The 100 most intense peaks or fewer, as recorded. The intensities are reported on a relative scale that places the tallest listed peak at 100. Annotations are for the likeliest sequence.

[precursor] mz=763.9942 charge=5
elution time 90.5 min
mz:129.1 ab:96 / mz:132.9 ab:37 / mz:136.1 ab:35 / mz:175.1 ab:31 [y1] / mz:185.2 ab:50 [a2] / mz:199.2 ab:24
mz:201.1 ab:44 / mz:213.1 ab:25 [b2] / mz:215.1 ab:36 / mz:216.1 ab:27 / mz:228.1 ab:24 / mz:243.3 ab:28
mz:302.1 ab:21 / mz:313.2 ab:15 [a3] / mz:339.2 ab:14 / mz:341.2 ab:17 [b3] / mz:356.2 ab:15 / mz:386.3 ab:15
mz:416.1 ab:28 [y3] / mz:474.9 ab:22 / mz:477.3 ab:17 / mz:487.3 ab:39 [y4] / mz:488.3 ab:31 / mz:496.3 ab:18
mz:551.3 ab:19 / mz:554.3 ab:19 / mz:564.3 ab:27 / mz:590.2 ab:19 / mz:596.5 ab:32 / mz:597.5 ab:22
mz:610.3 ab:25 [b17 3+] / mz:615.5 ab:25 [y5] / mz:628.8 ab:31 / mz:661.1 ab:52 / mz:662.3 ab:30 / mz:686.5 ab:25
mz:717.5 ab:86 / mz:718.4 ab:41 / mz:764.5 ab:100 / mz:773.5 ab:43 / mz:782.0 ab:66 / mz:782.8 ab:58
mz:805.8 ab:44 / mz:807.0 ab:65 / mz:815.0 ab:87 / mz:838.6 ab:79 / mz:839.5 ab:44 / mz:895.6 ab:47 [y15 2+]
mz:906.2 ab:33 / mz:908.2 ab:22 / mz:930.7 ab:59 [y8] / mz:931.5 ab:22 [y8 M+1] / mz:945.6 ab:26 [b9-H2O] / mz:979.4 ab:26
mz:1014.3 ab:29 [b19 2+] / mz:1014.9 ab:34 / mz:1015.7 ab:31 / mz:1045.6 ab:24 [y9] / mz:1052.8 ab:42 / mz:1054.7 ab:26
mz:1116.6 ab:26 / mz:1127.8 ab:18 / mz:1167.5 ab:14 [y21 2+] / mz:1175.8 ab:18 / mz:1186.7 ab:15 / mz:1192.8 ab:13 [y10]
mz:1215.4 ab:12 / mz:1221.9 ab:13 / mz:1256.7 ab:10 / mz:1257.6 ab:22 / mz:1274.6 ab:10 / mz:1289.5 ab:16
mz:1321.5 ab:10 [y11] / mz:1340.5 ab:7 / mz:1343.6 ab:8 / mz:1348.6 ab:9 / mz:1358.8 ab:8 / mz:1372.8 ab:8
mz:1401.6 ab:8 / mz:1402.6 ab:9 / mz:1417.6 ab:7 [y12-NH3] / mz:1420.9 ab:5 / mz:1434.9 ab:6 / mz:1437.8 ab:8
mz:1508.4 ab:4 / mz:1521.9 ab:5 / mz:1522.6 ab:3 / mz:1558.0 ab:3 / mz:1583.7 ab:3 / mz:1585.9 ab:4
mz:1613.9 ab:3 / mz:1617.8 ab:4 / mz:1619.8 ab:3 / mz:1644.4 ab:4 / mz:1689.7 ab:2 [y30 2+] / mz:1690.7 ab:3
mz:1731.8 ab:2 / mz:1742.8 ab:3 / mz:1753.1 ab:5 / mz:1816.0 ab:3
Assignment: IVKPNGEKPDEFESGISQALLELEM[+15.9949]N[+0.9840]SDLKAQLR
Certainty: possible
Close rivals: IVKPN[+0.9840]GEKPDEFESGISQALLELEM[+15.9949]NSDLKAQLR (unlikely)
The fragments leave the site open.
Measured neutral mass: 3814.935 Da

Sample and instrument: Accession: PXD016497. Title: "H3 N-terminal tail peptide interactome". The sample derives from Xenopus laevis. The sample: material: egg extract; extract: biotinylated H3.3 N-terminal tail peptide pull-down, streptavidin beads. enzyme=trypsin. The peptide ions were fragmented by HCD; the mass spectrometer was Orbitrap Fusion. Low-resolution MS/MS; allow 0.5 m/z on fragment masses.